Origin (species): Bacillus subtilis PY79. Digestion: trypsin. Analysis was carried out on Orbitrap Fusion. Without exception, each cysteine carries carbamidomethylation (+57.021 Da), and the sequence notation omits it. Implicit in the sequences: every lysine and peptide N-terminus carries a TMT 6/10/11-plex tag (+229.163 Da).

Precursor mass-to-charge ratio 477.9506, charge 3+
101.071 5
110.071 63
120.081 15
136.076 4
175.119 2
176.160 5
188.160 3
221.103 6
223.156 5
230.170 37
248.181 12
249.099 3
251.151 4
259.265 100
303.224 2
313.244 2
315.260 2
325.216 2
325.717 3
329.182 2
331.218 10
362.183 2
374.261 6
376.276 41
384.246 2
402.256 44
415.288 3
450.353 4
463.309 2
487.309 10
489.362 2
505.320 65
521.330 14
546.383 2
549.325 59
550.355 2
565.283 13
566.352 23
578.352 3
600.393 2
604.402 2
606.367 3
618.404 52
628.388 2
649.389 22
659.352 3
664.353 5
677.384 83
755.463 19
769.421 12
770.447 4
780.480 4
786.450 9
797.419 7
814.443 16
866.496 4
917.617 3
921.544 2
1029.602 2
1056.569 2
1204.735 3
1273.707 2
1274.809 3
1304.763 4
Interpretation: TAFQHLEK
Confidence: 70%
Also possible: TAFQHIEK [30%]
These differ only by I and L, which have the same mass.
Fragment annotation for the first candidate: 376.276 y1, 505.320 y2, 618.404 y3, 755.463 y4, 331.218 b1, 402.256 b2, 549.325 b3, 677.384 b4, 814.443 b5, 1056.569 b7, 487.309 y2-H2O, 600.393 y3-H2O, 866.496 y5-NH3, 384.246 b2-H2O, 797.419 b5-NH3, 303.224 a1, 374.261 a2, 521.330 a3, 649.389 a4, 786.450 a5, 223.156 internal HL-CO, 251.151 internal HL, 101.071 Q immonium, 110.071 H immonium, 120.081 F immonium, 230.170 whole tag